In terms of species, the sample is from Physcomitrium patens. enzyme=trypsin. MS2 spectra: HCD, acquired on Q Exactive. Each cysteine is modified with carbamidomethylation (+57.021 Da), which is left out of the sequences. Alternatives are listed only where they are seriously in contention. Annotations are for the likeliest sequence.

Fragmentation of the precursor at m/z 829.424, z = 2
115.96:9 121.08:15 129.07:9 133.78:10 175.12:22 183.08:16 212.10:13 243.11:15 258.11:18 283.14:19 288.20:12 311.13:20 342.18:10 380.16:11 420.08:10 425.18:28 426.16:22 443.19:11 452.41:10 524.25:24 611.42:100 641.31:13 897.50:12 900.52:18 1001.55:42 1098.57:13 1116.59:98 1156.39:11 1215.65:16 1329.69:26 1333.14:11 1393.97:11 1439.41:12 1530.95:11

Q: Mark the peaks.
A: y1 175.12, y2 288.20, y5 611.42, y8 900.52, y9 1001.55, y10 1116.59, y11 1215.65, y12 1329.69, b3 258.11, b5 443.19, y10-H2O 1098.57, b2-H2O 183.08, b4-H2O 311.13, b5-H2O 425.18, b5-NH3 426.16, b6-H2O 524.25, internal-AG 129.07, internal-GAN 243.11, internal-GANV 342.18

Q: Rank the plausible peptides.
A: EAGANVDTSSDPLLLR, near certain